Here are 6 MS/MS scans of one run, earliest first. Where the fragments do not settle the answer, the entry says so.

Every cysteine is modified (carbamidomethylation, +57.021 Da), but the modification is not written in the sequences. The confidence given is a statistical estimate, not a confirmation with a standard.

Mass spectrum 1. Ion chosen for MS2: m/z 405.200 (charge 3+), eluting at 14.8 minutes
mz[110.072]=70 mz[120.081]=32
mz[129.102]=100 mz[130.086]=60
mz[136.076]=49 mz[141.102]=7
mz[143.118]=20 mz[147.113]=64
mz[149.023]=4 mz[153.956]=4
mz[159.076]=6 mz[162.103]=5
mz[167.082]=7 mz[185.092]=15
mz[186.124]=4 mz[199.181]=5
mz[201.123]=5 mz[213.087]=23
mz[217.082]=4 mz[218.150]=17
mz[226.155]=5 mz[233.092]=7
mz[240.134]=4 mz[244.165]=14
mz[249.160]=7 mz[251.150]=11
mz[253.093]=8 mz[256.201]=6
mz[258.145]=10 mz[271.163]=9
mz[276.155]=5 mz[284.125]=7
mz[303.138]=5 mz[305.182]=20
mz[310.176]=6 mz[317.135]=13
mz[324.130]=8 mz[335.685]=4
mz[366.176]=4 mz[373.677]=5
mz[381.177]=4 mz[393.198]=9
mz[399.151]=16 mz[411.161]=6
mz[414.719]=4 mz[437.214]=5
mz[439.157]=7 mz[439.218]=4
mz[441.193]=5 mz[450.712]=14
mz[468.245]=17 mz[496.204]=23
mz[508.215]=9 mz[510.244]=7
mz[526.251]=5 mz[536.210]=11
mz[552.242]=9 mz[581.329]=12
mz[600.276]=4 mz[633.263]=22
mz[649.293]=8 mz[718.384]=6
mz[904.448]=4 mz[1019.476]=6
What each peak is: 110.072 [Imm-H], 129.102 [y_1-H2O], 130.086 [y_1-NH3], 136.076 [Imm-Y], 147.113 [y_1], 159.076 [internal SA], 185.092 [internal PD-CO], 201.123 [y_2-NH3], 213.087 [internal PD], 218.150 [y_2], 251.150 [internal HL], 253.093 [internal DH], 284.125 [internal PDA], 305.182 [y_3], 317.135 [b_6++], 324.130 [internal ADH], 366.176 [internal DHL], 373.677 [b_7++], 381.177 [b_4], 399.151 [internal PDAD], 437.214 [internal ADHL], 439.157 [internal DADH], 468.245 [y_4], 496.204 [b_5], 510.244 [y_9++], 536.210 [internal PDADH], 581.329 [y_5], 633.263 [b_6], 649.293 [internal PDADHL], 718.384 [y_6], 904.448 [y_8], 1019.476 [y_9]
Candidates:
* PPDADHLYSAK (confidence 99%)
Protein: Cell division cycle and apoptosis regulator protein 1 (Ccar1, Q8CH18); Residues: 435-445; Organism: Mus musculus; Neutral mass: 1212.578 Da; Stretches of unproven order: none

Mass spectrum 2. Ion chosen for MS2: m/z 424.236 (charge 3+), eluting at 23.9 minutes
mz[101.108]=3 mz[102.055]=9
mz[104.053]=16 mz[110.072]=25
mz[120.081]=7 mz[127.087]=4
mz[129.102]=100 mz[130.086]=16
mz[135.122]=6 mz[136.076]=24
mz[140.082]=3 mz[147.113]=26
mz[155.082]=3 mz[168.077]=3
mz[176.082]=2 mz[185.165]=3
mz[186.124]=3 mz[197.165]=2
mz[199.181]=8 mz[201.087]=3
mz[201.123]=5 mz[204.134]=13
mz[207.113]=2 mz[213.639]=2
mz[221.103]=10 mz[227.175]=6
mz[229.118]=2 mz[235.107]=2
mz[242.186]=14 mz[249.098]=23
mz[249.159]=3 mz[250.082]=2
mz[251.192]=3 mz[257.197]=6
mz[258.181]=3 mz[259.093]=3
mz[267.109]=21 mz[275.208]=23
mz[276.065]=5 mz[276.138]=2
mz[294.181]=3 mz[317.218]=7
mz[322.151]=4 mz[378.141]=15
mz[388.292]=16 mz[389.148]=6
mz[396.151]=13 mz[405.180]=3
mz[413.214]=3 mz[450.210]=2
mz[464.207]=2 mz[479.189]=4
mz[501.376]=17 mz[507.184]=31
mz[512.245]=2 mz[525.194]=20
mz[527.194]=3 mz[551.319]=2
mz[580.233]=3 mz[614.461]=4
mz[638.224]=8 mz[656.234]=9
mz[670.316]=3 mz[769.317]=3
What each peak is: 101.108 [Imm-K], 102.055 [a_1], 104.053 [Imm-M], 110.072 [Imm-H], 129.102 [y_1-H2O], 130.086 [y_1-NH3], 147.113 [y_1], 199.181 [internal LL-CO], 227.175 [internal LL], 242.186 [internal LK], 249.098 [b_2-H2O], 251.192 [y_4++], 257.197 [y_2-H2O], 258.181 [y_2-NH3], 259.093 [internal EE], 267.109 [b_2], 275.208 [y_2], 378.141 [b_3-H2O], 388.292 [y_3], 396.151 [b_3], 501.376 [y_4], 507.184 [b_4-H2O], 525.194 [b_4], 527.194 [internal HEEM], 614.461 [y_5], 638.224 [b_5-H2O], 656.234 [b_5], 769.317 [b_6]
Candidates:
* EHEEMLLLKK as its M+1 isotope (confidence 99%)
Protein: Butyrophilin-like protein 1 (Btnl1, Q7TST0); Residues: 288-297; Organism: Mus musculus; Neutral mass: 1269.686 Da (M+1 peak); Stretches of unproven order: E1-H2

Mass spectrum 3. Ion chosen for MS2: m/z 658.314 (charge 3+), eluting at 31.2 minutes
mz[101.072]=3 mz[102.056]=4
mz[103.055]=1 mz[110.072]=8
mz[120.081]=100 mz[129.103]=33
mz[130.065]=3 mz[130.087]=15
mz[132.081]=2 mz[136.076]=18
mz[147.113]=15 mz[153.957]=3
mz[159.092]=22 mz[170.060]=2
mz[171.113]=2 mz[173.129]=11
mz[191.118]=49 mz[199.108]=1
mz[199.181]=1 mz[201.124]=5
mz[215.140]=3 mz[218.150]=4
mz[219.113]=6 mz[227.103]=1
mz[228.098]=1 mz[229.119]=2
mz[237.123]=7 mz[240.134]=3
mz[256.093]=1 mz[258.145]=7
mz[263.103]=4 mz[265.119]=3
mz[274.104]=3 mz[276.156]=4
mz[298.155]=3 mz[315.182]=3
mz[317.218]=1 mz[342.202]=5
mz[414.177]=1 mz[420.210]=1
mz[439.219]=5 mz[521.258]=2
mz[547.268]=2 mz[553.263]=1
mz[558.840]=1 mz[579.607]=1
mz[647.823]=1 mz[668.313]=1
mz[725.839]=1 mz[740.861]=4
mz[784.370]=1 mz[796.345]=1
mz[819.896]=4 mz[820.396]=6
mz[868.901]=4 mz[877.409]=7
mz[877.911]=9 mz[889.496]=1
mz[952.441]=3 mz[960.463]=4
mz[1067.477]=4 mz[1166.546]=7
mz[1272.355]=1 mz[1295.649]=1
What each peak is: 102.056 [Imm-E], 120.081 [Imm-F], 129.103 [y_1-H2O], 130.087 [y_1-NH3], 136.076 [Imm-Y], 147.113 [y_1], 159.092 [Imm-W], 191.118 [a_2], 219.113 [b_2], 256.093 [internal DGT-H2O], 258.145 [y_2-H2O], 263.103 [internal FD], 274.104 [internal DGT], 276.156 [y_2], 315.182 [internal WK], 439.219 [y_3], 553.263 [y_4], 647.823 [y_10++], 740.861 [y_11++], 796.345 [y_6], 819.896 [y_13++], 820.396 [y_13++ isotope], 868.901 [y_14-NH3++], 877.409 [y_14++], 877.911 [y_14++ isotope], 952.441 [y_7], 1067.477 [y_8], 1166.546 [y_9]
Candidates:
* AFDGTWKVDRNENYEK as its M+1 isotope (confidence 99%)
Protein: Fatty acid-binding protein, intestinal (Fabp2, P55050); Residues: 2-17; Organism: Mus musculus; Neutral mass: 1971.920 Da (M+1 peak); Stretches of unproven order: A1-F2, G4-T5, N11-E12

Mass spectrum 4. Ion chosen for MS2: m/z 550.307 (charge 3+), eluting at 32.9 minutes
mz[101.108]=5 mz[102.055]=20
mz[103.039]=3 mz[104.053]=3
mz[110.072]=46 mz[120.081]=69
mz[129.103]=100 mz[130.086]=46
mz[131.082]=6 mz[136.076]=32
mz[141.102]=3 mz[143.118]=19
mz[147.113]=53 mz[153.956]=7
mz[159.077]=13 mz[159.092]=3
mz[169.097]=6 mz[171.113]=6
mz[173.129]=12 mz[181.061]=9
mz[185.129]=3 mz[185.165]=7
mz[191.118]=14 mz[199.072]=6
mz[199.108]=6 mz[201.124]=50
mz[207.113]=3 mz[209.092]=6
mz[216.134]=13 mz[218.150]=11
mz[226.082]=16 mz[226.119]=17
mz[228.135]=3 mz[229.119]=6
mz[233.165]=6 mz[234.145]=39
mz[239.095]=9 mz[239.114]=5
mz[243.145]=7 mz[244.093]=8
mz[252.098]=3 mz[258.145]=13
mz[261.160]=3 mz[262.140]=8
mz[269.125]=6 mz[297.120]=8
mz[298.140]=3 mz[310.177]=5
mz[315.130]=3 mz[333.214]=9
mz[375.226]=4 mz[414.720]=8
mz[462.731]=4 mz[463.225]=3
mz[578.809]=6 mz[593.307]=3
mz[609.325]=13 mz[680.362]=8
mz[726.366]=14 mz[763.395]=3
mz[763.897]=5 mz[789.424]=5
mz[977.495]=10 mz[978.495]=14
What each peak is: 101.108 [Imm-K], 102.055 [a_1], 120.081 [Imm-F], 129.103 [y_1-H2O], 130.086 [y_1-NH3], 147.113 [y_1], 216.134 [y_2-H2O], 226.082 [b_2-H2O], 234.145 [y_2], 244.093 [b_2], 297.120 [b_3-H2O], 315.130 [b_3], 333.214 [y_3], 462.731 [b_8-H2O++], 463.225 [b_8-NH3++]
Candidates:
* ENAVKREDLFIVSK as its M+1 isotope (confidence 60%)
Neutral mass: 1647.899 Da (M+1 peak)

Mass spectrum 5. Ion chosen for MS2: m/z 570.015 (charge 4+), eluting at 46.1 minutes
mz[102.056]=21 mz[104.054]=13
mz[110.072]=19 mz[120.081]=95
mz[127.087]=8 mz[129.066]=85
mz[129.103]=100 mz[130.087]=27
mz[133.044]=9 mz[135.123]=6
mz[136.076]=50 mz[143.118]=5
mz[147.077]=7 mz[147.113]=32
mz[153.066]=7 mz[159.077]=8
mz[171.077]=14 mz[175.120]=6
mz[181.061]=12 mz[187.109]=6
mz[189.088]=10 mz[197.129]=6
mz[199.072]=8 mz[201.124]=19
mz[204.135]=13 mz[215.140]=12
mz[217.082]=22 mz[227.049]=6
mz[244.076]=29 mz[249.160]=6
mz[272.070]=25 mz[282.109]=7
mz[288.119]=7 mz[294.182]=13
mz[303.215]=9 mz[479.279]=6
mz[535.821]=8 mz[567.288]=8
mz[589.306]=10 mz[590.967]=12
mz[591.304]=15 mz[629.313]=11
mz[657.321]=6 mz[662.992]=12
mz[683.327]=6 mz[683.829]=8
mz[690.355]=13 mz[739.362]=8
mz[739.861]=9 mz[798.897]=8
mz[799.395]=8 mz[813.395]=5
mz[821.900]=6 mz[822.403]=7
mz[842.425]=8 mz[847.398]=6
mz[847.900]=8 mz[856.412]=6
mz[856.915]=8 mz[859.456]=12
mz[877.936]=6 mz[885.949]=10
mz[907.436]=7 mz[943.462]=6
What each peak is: 102.056 [a_1], 104.054 [Imm-M], 110.072 [Imm-H], 120.081 [Imm-F], 129.103 [y_1-H2O], 130.087 [y_1-NH3], 133.044 [Imm-C(cam)], 136.076 [Imm-Y], 147.113 [y_1], 272.070 [b_2-H2O], 288.119 [internal TDA], 294.182 [y_2], 567.288 [y_14+++], 590.967 [y_15+++], 591.304 [y_15+++ isotope], 629.313 [y_16+++], 662.992 [y_17+++], 842.425 [y_7-NH3], 859.456 [y_7], 885.949 [y_15++], 943.462 [y_16++]
Candidates:
* ECTDAAMRAFTYGTRHNFK as its M+1 isotope (confidence 90%)
Protein: Anoctamin-10 (Ano10, Q8BH79); Residues: 91-109; Organism: Mus musculus; Neutral mass: 2276.031 Da (M+1 peak); Stretches of unproven order: E1-C2, A6-Y12, G13-N17

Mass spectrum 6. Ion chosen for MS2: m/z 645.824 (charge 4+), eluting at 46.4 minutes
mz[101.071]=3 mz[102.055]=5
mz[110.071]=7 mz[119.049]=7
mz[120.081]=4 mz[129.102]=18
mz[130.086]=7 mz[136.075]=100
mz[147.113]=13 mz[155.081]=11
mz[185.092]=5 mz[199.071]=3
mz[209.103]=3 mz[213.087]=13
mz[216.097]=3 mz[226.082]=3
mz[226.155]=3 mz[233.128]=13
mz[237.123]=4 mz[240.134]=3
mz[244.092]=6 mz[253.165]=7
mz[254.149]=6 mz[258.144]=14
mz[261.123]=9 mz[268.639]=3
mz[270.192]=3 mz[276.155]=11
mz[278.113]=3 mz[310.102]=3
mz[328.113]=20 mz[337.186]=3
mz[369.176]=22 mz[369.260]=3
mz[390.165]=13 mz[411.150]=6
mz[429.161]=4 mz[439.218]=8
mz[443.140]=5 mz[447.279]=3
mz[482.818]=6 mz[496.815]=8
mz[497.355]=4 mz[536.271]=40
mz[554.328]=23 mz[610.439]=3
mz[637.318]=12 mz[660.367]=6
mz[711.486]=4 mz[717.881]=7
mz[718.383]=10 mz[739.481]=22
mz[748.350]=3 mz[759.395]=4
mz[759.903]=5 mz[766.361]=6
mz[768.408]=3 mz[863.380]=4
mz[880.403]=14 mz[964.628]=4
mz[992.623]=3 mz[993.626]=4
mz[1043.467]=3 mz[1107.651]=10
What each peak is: 102.055 [Imm-E], 129.102 [y_1-H2O], 130.086 [y_1-NH3], 136.075 [Imm-Y], 147.113 [y_1], 155.081 [internal PG], 185.092 [internal DP-CO], 213.087 [internal DP], 216.097 [internal NE-CO], 226.082 [internal NE-H2O], 233.128 [internal PY-CO], 244.092 [internal NE], 253.165 [b_2-NH3], 254.149 [internal PGV], 258.144 [y_2-H2O], 261.123 [internal PY], 268.639 [y_4++], 270.192 [b_2], 276.155 [y_2], 278.113 [internal YN], 328.113 [internal DPD], 369.176 [internal PGVD], 369.260 [b_3], 390.165 [internal PYE], 429.161 [internal PDDT], 439.218 [y_3], 443.140 [internal DPDD], 447.279 [b_8++], 496.815 [b_9++], 497.355 [b_4], 536.271 [y_4], 554.328 [b_10++], 610.439 [b_5], 637.318 [y_5], 660.367 [b_12++], 711.486 [a_6], 717.881 [b_13++], 718.383 [b_13++ isotope], 739.481 [b_6], 748.350 [y_6-H2O], 759.395 [b_14-H2O++], 759.903 [b_14-H2O++ isotope], 766.361 [y_6], 768.408 [b_14++], 863.380 [y_7-NH3], 880.403 [y_7], 964.628 [a_9], 992.623 [b_9], 993.626 [b_9 isotope], 1043.467 [y_8], 1107.651 [b_10]
Candidates:
* LRVKIEPGVDPDDTYNETPYEK as its M+2 isotope (confidence 99%)
Protein: Aminopeptidase B (Rnpep, Q8VCT3); Residues: 395-416; Organism: Mus musculus; Neutral mass: 2579.267 Da (M+2 peak); Stretches of unproven order: L1-R2, P7-G8, P11-D12

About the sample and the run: Derived from Mus musculus. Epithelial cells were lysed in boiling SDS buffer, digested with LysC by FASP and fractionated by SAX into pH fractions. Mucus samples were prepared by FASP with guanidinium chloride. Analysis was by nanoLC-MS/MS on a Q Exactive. Sample details: fraction: SAX fraction pH 3. Peptides were fragmented with HCD.